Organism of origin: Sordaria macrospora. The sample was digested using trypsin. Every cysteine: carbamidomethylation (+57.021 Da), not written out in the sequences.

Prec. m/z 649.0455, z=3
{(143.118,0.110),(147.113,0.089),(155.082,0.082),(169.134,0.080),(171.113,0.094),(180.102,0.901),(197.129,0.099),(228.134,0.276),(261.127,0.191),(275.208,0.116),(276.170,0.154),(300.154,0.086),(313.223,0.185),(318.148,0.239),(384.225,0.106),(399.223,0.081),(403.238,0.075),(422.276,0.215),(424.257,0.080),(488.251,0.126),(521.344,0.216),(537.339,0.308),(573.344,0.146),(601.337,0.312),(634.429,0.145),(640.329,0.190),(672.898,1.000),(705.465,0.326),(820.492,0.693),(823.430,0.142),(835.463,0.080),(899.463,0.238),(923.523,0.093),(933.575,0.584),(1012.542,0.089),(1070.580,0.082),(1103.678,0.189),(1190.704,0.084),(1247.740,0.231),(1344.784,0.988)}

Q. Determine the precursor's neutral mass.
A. Take the m/z, subtract 1.00728, multiply what remains by 3, and you get 1944.115 Da.

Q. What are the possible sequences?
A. LM(ox)GLGLPGSGLLDAIVFKK [very high, 99%]

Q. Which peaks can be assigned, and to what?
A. 143.12 internal GL-CO, 147.11 y1, 155.08 internal PG, 171.11 internal GL, 197.13 b2-CH4SO, 228.13 internal GLG, 261.13 b2, 275.21 y2, 276.17 internal FK, 300.15 internal LDA, 318.15 b3, 399.22 internal GLLD, 422.28 y3, 424.26 b5-CH4SO, 488.25 b5, 521.34 y4, 537.34 b6-CH4SO, 573.34 a6, 601.34 b6, 634.43 y5, 672.90 y13++, 705.47 y6, 820.49 y7, 835.46 b10-CH4SO, 899.46 b10, 933.58 y8, 1012.54 b11, 1103.68 y10, 1190.70 y11, 1247.74 y12, 1344.78 y13

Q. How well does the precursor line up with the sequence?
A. Theoretical m/z = 649.0445, thus error = +1.5 ppm.

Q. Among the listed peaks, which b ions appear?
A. b2, b3, b5, b6, b10 and b11.

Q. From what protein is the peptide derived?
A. AMP-dependent synthetase/ligase domain-containing protein (SMACR_01764, A0A8S9A0U6), residues 407 to 425.

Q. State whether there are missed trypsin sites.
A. 1 missed, following K18.